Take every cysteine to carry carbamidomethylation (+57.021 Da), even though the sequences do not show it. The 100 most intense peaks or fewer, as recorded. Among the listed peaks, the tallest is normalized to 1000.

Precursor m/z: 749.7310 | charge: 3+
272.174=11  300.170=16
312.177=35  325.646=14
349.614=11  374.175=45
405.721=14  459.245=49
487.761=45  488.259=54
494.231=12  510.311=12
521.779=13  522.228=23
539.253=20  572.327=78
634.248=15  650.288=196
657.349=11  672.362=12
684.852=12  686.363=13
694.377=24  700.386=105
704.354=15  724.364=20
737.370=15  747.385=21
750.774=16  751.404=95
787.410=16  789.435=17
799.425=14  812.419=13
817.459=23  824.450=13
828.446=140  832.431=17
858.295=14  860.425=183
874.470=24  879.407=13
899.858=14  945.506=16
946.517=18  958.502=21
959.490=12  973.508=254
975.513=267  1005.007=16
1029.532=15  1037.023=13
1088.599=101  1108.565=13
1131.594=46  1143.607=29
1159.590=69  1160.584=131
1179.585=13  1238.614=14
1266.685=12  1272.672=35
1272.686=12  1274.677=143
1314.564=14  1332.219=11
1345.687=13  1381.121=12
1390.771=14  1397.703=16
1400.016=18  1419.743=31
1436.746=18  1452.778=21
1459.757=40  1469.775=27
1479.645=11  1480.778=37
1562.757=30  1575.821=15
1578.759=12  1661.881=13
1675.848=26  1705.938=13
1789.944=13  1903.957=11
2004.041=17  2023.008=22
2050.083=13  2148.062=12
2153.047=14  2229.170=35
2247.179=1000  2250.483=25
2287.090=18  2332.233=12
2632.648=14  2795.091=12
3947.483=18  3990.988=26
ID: SRDYQPLLWIFQQLFHR
ID confidence: confident, 99%
Runners-up: none close
Mods: none; Intensity explained: 69%; Order not shown by the fragments: S1-R2, D3-Y4, H16-R17
Ion assignments:
312.177 y2
459.245 y3
572.327 y4
700.386 y5
828.446 y6
975.513 y7
488.259 y7++
1088.599 y8
1274.677 y9
694.377 y10++
2004.041 y15
522.228 b4
650.288 b5
325.646 b5++
374.175 b6++
860.425 b7
973.508 b8
1159.590 b9
1272.672 b10
1419.743 b11
1675.848 b13
959.490 b15-H2O++
494.231 a4
832.431 a7
945.506 a8
1131.594 a9
2247.179 p
272.174 internal-LW-CO
300.170 internal-LW
946.517 a8 isotope

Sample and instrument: Sample species: Mus musculus. Sample conditions: treatment: proximity-dependent biotinylation of Lima1 interactors; extract: anti-biotin antibody enrichment of biotinylated peptides. Protein digestion was performed with trypsin. For these measurements the instrument was timsTOF Pro. Fragment peaks have been charge-reduced to 1+ wherever their charge could be determined.